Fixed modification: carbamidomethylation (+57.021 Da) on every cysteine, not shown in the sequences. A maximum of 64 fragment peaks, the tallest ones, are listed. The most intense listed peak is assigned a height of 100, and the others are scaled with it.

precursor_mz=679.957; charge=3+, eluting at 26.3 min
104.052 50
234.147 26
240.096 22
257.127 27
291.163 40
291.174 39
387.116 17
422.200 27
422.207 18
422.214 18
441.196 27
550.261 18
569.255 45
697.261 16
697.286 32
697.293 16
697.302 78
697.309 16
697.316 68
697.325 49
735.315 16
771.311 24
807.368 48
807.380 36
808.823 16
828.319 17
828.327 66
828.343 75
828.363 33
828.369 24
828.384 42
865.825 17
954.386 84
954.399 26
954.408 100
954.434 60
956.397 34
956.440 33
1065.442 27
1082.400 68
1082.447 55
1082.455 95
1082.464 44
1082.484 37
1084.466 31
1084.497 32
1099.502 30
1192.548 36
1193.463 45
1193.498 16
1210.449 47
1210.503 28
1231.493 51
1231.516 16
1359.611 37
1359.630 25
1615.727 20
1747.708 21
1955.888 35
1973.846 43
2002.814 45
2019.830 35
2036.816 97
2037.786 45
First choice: HATMQQMQQM(+15.99)QEQMGSK (prob. 99%)
Modifications: oxidation on M10; Chemical formula: C79H132N26O29S4; Explained intensity: 28%; Backbone bonds with an ion: 11 of 16; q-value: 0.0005; Source protein: 2S albumin storage protein (Mat5-D, Q39787); Observed mass: 2036.849 Da; Residues whose order the peaks leave open: H1-M4, Q11-E12, S16-K17
Fragment assignments:
104.052 50 immonium M
234.147 26 y2
240.096 22 n/a
257.127 27 n/a
291.163 40 y3
291.174 39 n/a
387.116 17 n/a
422.200 27 n/a
422.207 18 y4
422.214 18 n/a
441.196 27 b4
550.261 18 y5
569.255 45 b5
697.261 16 n/a
697.286 32 n/a
697.293 16 n/a
697.302 78 n/a
697.309 16 b6
697.316 68 n/a
697.325 49 n/a
735.315 16 y12++
771.311 24 n/a
807.368 48 y7
807.380 36 n/a
808.823 16 b13++
828.319 17 n/a
828.327 66 n/a
828.343 75 b7
828.363 33 n/a
828.369 24 n/a
828.384 42 n/a
865.825 17 b14-NH3++
954.386 84 n/a
954.399 26 y8
954.408 100 n/a
954.434 60 n/a
956.397 34 b8
956.440 33 n/a
1065.442 27 y9-NH3
1082.400 68 n/a
1082.447 55 n/a
1082.455 95 n/a
1082.464 44 y9
1082.484 37 n/a
1084.466 31 b9
1084.497 32 n/a
1099.502 30 n/a
1192.548 36 n/a
1193.463 45 n/a
1193.498 16 y10-NH3
1210.449 47 n/a
1210.503 28 y10
1231.493 51 b10
1231.516 16 n/a
1359.611 37 n/a
1359.630 25 n/a
1615.727 20 n/a
1747.708 21 b14
1955.888 35 n/a
1973.846 43 n/a
2002.814 45 n/a
2019.830 35 n/a
2036.816 97 n/a
2037.786 45 n/a

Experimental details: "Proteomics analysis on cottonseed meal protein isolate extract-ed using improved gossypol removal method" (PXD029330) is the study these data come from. This one is from Gossypium hirsutum. The sample: material: cottonseed meal protein isolate; treatment: gossypol removal (phosphoric acid in ethanol). The protease here was trypsin. The instrument used was TripleTOF 6600.